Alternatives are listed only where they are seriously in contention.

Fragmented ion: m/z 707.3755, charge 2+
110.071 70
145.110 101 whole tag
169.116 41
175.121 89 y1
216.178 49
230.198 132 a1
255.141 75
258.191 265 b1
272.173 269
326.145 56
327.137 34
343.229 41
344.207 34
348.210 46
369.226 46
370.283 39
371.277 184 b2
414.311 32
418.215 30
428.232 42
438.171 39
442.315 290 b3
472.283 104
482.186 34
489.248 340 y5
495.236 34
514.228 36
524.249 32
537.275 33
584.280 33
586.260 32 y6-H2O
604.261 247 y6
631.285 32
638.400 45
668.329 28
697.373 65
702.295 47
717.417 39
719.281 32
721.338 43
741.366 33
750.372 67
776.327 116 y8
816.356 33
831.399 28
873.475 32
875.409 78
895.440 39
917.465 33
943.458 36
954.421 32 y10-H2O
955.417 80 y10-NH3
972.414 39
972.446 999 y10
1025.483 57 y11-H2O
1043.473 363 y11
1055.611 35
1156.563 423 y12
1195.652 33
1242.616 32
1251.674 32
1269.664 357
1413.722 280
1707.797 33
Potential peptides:
1) [+144.1021]-LLAPVGDDGAGER [very high]
Explained intensity: 57% | Backbone bonds with an ion: 7 of 12 | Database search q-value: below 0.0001 | Neutral mass: 1412.736 Da

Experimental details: The material is from Acidithiobacillus ferrooxidans ATCC 53993. Experimental condition: strain: ATCC 53993; material: cells; itraq mix: control (114), adapted to 100 mM CdSO4 (115), 60 min shock in 75 mM CdSO4 (116). Digestion: trypsin. Acquired on TripleTOF 5600.